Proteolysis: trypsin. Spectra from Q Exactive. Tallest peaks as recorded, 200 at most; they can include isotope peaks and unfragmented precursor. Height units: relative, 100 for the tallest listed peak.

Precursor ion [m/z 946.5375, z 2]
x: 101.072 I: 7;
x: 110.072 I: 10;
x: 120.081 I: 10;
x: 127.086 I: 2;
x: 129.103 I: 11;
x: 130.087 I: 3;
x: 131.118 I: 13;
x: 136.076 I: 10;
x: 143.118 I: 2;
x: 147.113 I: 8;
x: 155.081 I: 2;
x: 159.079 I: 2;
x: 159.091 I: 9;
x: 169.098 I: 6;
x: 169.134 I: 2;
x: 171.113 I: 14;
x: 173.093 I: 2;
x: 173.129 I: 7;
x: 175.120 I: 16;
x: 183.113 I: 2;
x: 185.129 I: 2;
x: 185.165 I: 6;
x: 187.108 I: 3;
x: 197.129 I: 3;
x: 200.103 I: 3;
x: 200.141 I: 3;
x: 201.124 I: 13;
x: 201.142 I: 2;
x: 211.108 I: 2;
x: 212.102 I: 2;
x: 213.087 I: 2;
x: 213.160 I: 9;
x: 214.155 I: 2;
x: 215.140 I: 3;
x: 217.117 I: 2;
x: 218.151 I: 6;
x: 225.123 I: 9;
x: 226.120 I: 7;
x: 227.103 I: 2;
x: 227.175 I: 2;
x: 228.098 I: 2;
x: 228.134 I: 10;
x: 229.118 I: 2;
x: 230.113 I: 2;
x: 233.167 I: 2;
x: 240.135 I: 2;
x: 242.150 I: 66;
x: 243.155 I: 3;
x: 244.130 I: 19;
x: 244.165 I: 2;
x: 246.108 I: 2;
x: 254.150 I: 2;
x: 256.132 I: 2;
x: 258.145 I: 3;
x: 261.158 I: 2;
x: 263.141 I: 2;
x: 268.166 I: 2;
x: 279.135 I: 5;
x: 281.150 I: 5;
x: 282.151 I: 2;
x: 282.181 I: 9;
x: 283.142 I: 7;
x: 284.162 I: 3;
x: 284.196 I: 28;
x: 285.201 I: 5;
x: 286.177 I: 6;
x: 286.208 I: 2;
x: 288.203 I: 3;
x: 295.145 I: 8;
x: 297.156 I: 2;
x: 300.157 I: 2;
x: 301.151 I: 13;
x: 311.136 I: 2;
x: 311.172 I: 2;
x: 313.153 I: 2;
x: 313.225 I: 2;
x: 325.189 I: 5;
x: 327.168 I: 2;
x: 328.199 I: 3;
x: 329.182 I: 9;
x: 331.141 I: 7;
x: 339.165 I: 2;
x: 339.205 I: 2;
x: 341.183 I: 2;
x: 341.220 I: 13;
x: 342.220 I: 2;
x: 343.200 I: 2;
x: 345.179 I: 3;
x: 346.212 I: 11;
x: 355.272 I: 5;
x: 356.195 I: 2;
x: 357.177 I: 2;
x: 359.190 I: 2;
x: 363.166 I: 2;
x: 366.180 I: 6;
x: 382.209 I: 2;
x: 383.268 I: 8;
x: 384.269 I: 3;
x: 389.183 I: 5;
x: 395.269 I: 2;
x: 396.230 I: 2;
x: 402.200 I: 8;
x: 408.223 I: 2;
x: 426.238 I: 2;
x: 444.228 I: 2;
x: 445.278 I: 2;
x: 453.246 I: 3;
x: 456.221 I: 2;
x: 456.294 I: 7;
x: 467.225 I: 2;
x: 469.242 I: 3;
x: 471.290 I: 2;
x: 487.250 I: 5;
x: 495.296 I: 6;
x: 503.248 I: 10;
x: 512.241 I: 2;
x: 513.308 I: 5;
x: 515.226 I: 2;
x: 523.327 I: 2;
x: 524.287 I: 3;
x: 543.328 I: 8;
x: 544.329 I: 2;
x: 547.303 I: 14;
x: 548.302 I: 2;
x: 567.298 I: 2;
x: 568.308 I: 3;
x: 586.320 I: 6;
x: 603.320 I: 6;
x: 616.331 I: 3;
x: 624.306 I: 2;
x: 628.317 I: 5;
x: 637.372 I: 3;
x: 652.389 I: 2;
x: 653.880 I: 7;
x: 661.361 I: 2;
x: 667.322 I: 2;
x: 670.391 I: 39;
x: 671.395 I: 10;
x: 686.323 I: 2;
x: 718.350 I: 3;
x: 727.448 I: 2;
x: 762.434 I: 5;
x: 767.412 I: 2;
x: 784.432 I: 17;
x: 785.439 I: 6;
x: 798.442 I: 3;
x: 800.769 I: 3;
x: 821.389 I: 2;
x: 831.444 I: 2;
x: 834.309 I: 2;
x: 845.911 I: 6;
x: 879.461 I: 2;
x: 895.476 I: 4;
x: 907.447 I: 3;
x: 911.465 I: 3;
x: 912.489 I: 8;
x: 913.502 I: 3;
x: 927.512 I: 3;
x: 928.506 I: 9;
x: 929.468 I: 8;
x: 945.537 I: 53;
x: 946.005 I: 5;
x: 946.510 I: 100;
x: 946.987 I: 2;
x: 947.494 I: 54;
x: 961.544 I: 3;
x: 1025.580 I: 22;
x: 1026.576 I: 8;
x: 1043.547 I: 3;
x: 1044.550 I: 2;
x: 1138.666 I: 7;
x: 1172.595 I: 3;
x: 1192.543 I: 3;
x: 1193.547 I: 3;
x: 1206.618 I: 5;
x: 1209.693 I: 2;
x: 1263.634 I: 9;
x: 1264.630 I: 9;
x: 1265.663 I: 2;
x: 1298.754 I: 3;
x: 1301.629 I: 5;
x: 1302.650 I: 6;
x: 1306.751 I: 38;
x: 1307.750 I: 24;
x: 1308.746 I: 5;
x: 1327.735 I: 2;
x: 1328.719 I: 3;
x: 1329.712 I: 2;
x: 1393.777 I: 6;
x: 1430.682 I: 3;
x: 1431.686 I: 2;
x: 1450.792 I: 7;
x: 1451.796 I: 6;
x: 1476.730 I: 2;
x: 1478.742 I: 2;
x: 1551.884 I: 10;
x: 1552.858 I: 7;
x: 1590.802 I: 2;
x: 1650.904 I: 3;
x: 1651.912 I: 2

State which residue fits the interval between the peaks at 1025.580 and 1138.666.
A gap of 113.086 fits leucine or isoleucine (L/I), residue mass 113.084.

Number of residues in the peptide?
Length: 18 residues.

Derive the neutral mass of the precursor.
1891.060 Da, obtained as 2 × (m/z − 1.00728).

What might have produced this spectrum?
IQVTGSPAILQNPQVQAK 99%

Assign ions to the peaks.
242.150 b(2)
670.391 y(6)
1306.751 y(12)
1307.750 y(12) isotope
1025.580 y(9)
784.432 y(7)
201.124 y(2)-NH3
341.220 b(3)
129.103 y(1)-H2O
346.212 y(3)
671.395 y(6) isotope
225.123 b(2)-NH3
329.182 y(3)-NH3
282.181 internal PAI
1026.576 y(9) isotope
147.113 y(1)
912.489 y(8)
101.072 Imm-Q
1450.792 y(14)
1138.666 y(10)
653.880 y(12) 2+
586.320 b(6)
1393.777 y(13)
218.151 y(2)
1451.796 y(14) isotope
785.439 y(7) isotope
325.189 internal PQV
1308.746 y(12) 2nd isotope
895.476 y(8)-NH3
328.199 y(3)-H2O
345.179 internal VTGS
524.287 internal PQVQA
568.308 b(6)-H2O
258.145 internal VTG
637.372 internal PAILQN
1650.904 y(16)
243.155 b(2) isotope
453.246 internal LQNP
200.141 y(2)-H2O
130.087 y(1)-NH3
1209.693 y(11)
313.153 internal GSPA
240.135 internal VTG-H2O
767.412 y(7)-NH3
1651.912 y(16) isotope
445.278 y(4)
395.269 internal PAIL
356.195 internal LQN
523.327 internal PAILQ
313.225 a(3)
228.098 internal TGS-H2O
214.155 a(2)
342.220 b(3) isotope
246.108 internal TGS
256.132 internal SPA

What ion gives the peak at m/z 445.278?
mz=445.278; ion=y(4); description=the last 4 residues (VQAK), charge 1+